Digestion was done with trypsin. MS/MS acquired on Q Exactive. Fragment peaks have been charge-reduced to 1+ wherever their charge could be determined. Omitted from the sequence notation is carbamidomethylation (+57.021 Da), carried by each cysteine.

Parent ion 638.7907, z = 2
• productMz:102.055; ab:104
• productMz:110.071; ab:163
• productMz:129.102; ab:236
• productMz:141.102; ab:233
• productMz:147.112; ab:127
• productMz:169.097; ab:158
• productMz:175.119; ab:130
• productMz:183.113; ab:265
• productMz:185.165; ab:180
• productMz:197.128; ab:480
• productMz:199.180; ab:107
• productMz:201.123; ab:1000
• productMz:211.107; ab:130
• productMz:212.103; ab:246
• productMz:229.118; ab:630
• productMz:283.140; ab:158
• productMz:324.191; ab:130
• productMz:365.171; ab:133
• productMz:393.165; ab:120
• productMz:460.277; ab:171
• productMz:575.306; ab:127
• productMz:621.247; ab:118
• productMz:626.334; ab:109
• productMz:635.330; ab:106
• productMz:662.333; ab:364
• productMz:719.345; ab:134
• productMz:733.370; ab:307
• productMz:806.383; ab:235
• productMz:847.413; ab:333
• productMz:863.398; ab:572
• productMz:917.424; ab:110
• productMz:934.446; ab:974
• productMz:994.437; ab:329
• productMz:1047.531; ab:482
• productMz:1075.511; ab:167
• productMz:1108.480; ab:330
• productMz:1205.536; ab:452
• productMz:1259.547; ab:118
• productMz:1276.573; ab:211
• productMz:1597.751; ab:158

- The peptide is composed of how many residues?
  The peptide has 12 residues.

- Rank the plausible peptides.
  APNMGSGWETAR
Confidence: 99%

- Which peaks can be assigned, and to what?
  102.055 is E immonium, 141.102 is a2, 169.097 is b2, 175.119 is y1, 283.140 is b3, 662.333 is y5, 719.345 is y6, 806.383 is y7, 863.398 is y8, 994.437 is y9, 1108.480 is y10, 1205.536 is y11, 1276.573 is precursor

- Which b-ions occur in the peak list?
  b2 and b3.

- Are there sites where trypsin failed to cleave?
  Count: 0.

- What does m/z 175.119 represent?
  The peak at m/z 175.119 comes from y1, that is, the last residue (R), charge 1+.

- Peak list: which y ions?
  y1, y5, y6, y7, y8, y9, y10 and y11.